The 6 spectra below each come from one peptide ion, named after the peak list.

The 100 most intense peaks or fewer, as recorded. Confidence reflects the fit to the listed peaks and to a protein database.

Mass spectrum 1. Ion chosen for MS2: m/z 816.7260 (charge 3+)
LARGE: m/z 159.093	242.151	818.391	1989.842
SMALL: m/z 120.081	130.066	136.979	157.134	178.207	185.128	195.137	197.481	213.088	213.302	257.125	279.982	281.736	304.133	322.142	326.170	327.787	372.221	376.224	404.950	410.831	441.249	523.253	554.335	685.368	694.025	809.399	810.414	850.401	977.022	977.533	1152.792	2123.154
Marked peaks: 376.224 [y(4)+], 523.253 [y(5)+ +M(+15.99)], 850.401 [y(8)+ +NNV], 185.128 [b(2)+ +AL], 242.151 [b(3)+ +G], 441.249 [b(5)+ +AQ], 554.335 [b(6)+ +I], 685.368 [b(7)+ +M], 157.134 [a(2)+], 257.125 [internal-GAQ], 304.133 [internal-VM(+15.99)G], 326.170 [internal-PDL], 159.093 [imm W]
Putative IDs:
#1 ALGAQIMPDLWSNSNNNVM(+15.99)GTAK	0.90
Monoisotopic mass: 2447.1573 Da
Bonds covered: 8 of 22
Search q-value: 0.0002
From protein: Uncharacterized protein LOC113505954 (LOC113505954, A0A7E5WWU7)

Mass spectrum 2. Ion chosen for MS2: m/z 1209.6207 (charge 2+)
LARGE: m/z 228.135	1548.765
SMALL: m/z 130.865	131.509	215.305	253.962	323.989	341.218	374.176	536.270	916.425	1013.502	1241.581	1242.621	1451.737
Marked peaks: 536.270 [y(4)+], 916.425 [y(7)+ +ENH], 1241.581 [y(10)+ +PLD], 1451.737 [y(12)+ +PL], 1548.765 [y(13)+ +P], 228.135 [b(2)+ +IN], 341.218 [b(3)+ +I]
Putative IDs:
#1 INIVGPFEPPLPLDENHPEYK	0.90
Monoisotopic mass: 2417.2267 Da
Bonds covered: 7 of 20
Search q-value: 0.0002
From protein: 39S ribosomal protein L37, mitochondrial (LOC113504867, A0A7E5WS78)

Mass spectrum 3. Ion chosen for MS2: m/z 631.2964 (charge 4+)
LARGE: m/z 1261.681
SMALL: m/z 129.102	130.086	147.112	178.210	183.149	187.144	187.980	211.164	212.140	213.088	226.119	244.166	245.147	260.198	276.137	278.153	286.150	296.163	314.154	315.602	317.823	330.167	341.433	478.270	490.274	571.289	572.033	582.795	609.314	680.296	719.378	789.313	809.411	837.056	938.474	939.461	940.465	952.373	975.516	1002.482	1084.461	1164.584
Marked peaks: 147.112 [y(1)+ +K], 278.153 [y(2)+ +M], 478.270 [y(4)+ +SL], 609.314 [y(5)+ +M], 809.411 [y(7)+ +SI], 938.474 [y(8)+ +E], 276.137 [b(2)+ +M(+15.99)K], 571.289 [b(5)+ +PPT], 286.150 [b(5)++], 680.296 [b(12)++], 129.102 [y(1)-H2O+], 130.086 [y(1)-NH3+], 212.140 [b(2)-CH4SO+], 330.167 [internal-ESI]
Putative IDs:
#1 M(+15.99)KPPTPDMDKSDPQESIMSLMK	0.90
Monoisotopic mass: 2521.1573 Da
Bonds covered: 9 of 21
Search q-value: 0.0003
From protein: Calcyclin-binding protein (LOC113492383, A0A7E5VBK1)

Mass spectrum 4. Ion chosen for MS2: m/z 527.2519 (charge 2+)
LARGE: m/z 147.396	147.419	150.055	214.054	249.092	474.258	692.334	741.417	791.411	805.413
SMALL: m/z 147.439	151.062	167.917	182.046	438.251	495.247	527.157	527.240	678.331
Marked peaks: 474.258 [y(4)+], 692.334 [y(6)+ +AM(+15.99)], 805.413 [y(7)+ +I], 249.092 [b(2)+ +TM(+15.99)], 741.417 [y(7)-CH4SO+]
Putative IDs:
#1 TM(+15.99)IAM(+15.99)PETK	0.90
Monoisotopic mass: 1052.4882 Da
Bonds covered: 3 of 8
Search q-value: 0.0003
From protein: 3-hydroxyisobutyryl-CoA hydrolase, mitochondrial (LOC113501448, A0A7E5WCM0)

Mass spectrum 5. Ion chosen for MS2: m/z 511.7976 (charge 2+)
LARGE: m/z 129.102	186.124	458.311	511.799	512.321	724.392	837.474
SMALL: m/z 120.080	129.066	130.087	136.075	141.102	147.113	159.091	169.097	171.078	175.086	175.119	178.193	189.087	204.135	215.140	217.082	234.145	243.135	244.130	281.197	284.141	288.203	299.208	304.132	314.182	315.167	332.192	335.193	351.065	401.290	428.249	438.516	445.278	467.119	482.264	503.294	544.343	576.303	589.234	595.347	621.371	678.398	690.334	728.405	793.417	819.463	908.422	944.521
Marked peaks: 147.113 [y(1)+ +K], 234.145 [y(2)+ +S], 335.193 [y(3)+ +T], 482.264 [y(4)+ +F], 595.347 [y(5)+ +L], 724.392 [y(6)+ +E], 837.474 [y(7)+ +L], 186.124 [b(2)+ +GK], 299.208 [b(3)+ +L], 428.249 [b(4)+ +E], 129.102 [y(1)-H2O+], 130.087 [y(1)-NH3+], 819.463 [y(7)-H2O+], 169.097 [b(2)-NH3+], 281.197 [b(3)-H2O+], 511.799 [p++], 171.078 [internal-TS-H2O], 189.087 [internal-TS], 215.140 [internal-LE-CO], 243.135 [internal-LE], 120.080 [imm F]
Putative IDs:
#1 GKLELFTSK	0.99
Monoisotopic mass: 1021.5808 Da
Bonds covered: 7 of 8
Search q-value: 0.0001

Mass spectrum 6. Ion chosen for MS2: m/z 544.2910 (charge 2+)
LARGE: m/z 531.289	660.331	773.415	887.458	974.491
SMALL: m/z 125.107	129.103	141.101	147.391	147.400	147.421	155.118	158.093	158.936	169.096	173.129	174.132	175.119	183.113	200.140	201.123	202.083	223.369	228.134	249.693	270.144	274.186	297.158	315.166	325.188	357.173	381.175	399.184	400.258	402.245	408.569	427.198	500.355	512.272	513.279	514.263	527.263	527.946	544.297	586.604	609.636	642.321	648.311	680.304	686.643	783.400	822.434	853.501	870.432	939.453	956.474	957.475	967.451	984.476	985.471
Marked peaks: 175.119 [y(1)+ +R], 274.186 [y(2)+ +V], 402.245 [y(3)+ +Q], 531.289 [y(4)+ +E], 660.331 [y(5)+ +E], 773.415 [y(6)+ +L], 887.458 [y(7)+ +N], 974.491 [y(8)+ +S], 201.123 [b(2)+ +LS], 315.166 [b(3)+ +N], 158.093 [y(1)-NH3+], 513.279 [y(4)-H2O+], 514.263 [y(4)-NH3+], 642.321 [y(5)-H2O+], 870.432 [y(7)-NH3+], 956.474 [y(8)-H2O+], 183.113 [b(2)-H2O+], 297.158 [b(3)-H2O+], 173.129 [a(2)+], 200.140 [internal-NL-CO], 202.083 [internal-SN], 228.134 [internal-NL], 174.132 [a(2)+ isotope]
Putative IDs:
#1 LSNLEEQVR	0.99
Monoisotopic mass: 1086.5669 Da
Bonds covered: 8 of 8
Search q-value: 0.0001
From protein: Transcription termination factor 2 (LOC113504924, A0A7E5WR48)

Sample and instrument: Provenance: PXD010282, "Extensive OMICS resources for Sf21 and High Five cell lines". The study's record names Spodoptera frugiperda and Trichoplusia ni. Enzyme: trypsin. The peak lists were processed by MaxQuant, which moves fragments of known charge to their 1+ m/z.